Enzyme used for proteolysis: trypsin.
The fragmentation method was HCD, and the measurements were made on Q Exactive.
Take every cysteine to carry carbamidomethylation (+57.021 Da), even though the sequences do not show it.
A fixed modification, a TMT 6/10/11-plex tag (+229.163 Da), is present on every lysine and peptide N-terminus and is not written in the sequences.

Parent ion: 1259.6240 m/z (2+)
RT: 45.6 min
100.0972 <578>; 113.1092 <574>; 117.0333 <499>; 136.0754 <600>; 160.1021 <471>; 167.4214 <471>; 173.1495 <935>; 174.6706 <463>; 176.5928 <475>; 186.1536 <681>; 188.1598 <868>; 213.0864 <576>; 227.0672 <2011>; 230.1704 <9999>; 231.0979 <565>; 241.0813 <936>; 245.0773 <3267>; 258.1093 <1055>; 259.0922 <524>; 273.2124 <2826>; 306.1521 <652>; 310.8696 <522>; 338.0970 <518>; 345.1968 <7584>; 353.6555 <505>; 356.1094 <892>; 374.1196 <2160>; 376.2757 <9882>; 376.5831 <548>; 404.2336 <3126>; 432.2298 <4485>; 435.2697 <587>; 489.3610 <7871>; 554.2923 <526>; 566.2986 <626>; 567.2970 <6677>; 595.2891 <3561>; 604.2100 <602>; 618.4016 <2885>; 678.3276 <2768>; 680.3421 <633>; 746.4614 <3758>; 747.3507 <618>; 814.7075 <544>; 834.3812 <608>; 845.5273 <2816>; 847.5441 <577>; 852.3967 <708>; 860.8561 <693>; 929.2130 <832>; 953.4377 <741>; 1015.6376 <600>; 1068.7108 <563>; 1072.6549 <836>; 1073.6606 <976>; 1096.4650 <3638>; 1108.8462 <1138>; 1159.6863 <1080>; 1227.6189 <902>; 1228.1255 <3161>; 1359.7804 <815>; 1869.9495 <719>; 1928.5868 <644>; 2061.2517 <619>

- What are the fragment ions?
  376.2757 -> y1 +K, 489.3610 -> y2 +L, 618.4016 -> y3 +E, 746.4614 -> y4 +Q, 845.5273 -> y5 +V, 1015.6376 -> y7 +GI, 1072.6549 -> y8 +G, 1159.6863 -> y9 +S, 345.1968 -> b1 +D, 432.2298 -> b2 +S, 595.2891 -> b3 +Y, 678.3276 -> b4-CH4SO, 852.3967 -> b6-CH4SO, 1096.4650 -> b8-CH4SO, 404.2336 -> a2, 567.2970 -> a3, 1227.6189 -> precursor-CH4SO++, 227.0672 -> internal-ED-H2O, 245.0773 -> internal-ED, 258.1093 -> internal-QE, 136.0754 -> immonium Y, 230.1704 -> whole tag, 1073.6606 -> y8 M+1

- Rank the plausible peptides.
  * DSYM[Oxidation]SSEDQASGGIVQELK (prob. 99%)

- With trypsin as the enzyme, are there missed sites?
  No missed sites.

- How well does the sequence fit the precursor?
  Theory gives m/z 1259.6228; the error is then +1.0 ppm.

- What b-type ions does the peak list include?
  b1, b2 and b3.

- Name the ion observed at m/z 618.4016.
  m/z 618.4016 is identified as y3, representing the last 3 residues (ELK), charge 1+.